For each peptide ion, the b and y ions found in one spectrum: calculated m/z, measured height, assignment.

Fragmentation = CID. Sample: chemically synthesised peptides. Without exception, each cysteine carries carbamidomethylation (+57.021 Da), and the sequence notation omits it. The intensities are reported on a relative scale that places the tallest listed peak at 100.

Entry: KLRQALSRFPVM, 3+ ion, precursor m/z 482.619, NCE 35
150.058	13	y1
199.647	1	b3^2+
242.186	1	b2
249.127	1	y2
299.195	1	b5^2+
325.178	1	y5^2+
346.180	2	y3
355.737	9	b6^2+
398.287	2	b3
399.253	1	b7^2+
425.236	2	y7^2+
460.755	7	y8^2+
477.304	20	b8^2+
493.248	1	y4
526.346	1	b4
550.838	18	b9^2+
597.383	2	b5
599.364	2	b10^2+
602.835	8	y10^2+
648.899	98	b11^2+
649.349	100	y5
659.377	37	y11^2+
710.467	1	b6
736.381	13	y6
797.499	1	b7
849.465	1	y7
920.502	1	y8
953.600	1	b8
1048.561	1	y9

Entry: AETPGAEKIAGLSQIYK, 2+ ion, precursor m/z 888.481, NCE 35
302.135	1	b3
310.176	5	y2
399.187	1	b4
423.260	3	y3
440.250	1	y8^2+
449.237	1	b9^2+
456.209	1	b5
513.267	1	b11^2+
527.246	2	b6
551.319	2	y4
560.840	1	y10^2+
613.325	1	b13^2+
625.361	1	y11^2+
638.351	14	y5
656.289	4	b7
677.354	1	b14^2+
689.390	2	y13^2+
733.896	3	b15^2+
737.917	100	y14^2+
751.435	3	y6
784.384	2	b8
788.441	66	y15^2+
808.456	18	y7
815.428	2	b16^2+
852.962	1	y16^2+
879.493	47	y8
897.468	4	b9
968.505	8	b10
992.578	15	y9
1025.526	2	b11
1120.672	13	y10
1138.610	6	b12
1225.642	2	b13
1249.715	8	y11
1320.752	2	y12
1353.701	3	b14
1377.774	3	y13
1466.785	7	b15
1474.826	8	y14
1575.874	1	y15
1629.848	2	b16

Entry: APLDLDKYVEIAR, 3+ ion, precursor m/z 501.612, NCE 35
169.097	4	b2
175.119	2	y1
180.124	1	y3^2+
244.645	1	y4^2+
246.156	3	y2
282.181	3	b3
294.179	2	y5^2+
359.240	12	y3
375.711	4	y6^2+
377.211	1	b7^2+
397.208	4	b4
439.758	4	y7^2+
458.742	7	b8^2+
488.283	38	y4
497.272	1	y8^2+
508.277	1	b9^2+
510.292	1	b5
553.814	18	y9^2+
572.798	3	b10^2+
587.351	13	y5
611.327	51	y10^2+
625.319	4	b6
629.340	1	b11^2+
664.858	1	b12^2+
667.869	100	y11^2+
716.396	16	y12^2+
750.414	7	y6
753.414	7	b7
878.509	1	y7
916.477	4	b8
993.536	1	y8
1015.546	1	b9
1106.620	1	y9
1144.589	1	b10

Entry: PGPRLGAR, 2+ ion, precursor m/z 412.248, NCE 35
155.081	18	b2
175.119	83	y1
204.621	1	b4^2+
246.156	9	y2
252.134	4	b3
261.163	3	b5^2+
289.674	6	b6^2+
303.178	24	y3
325.193	12	b7^2+
335.211	35	y6^2+
363.722	100	y7^2+
408.235	4	b4
416.262	32	y4
521.319	14	b5
572.363	6	y5
578.341	10	b6
649.378	100	b7
669.415	2	y6
726.437	11	y7

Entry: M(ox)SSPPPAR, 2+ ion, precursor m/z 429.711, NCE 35
175.119	2	y1
220.634	1	y4^2+
235.075	54	b2
246.156	1	y2
269.161	8	y5^2+
312.677	4	y6^2+
322.107	20	b3
343.209	7	y3
356.193	2	y7^2+
419.159	2	b4
440.262	7	y4
516.212	2	b5
537.314	100	y5
624.346	25	y6
684.302	1	b7
711.378	3	y7

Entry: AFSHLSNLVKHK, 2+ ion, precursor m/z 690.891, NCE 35
219.113	1	b2
284.172	25	y2
306.145	2	b3
322.164	1	b6^2+
379.185	76	b7^2+
412.267	18	y3
413.251	100	y7^2+
443.204	13	b4
485.261	2	b9^2+
511.335	15	y4
538.322	26	y9^2+
549.309	2	b10^2+
556.288	38	b5
581.838	51	y10^2+
617.838	10	b11^2+
624.419	9	y5
643.320	10	b6
655.372	23	y11^2+
738.462	9	y6
757.363	9	b7
825.494	58	y7
870.447	24	b8
938.578	30	y8
969.515	50	b9
1075.637	4	y9
1097.610	39	b10
1162.669	6	y10
1234.669	4	b11

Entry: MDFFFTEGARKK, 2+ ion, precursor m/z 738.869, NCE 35
247.075	4	b2
275.208	2	y2
394.143	19	b3
395.233	4	y7^2+
431.309	7	y3
468.767	3	y8^2+
502.346	3	y4
541.212	7	b4
542.301	14	y9^2+
559.367	26	y5
615.835	100	y10^2+
665.816	4	b11^2+
673.349	9	y11^2+
688.280	18	b5
688.410	18	y6
789.328	37	b6
789.458	37	y7
918.370	7	b7
936.526	37	y8
975.392	1	b8
1046.429	1	b9
1083.595	10	y9
1202.530	9	b10
1230.663	2	y10
1330.625	15	b11
1345.690	1	y11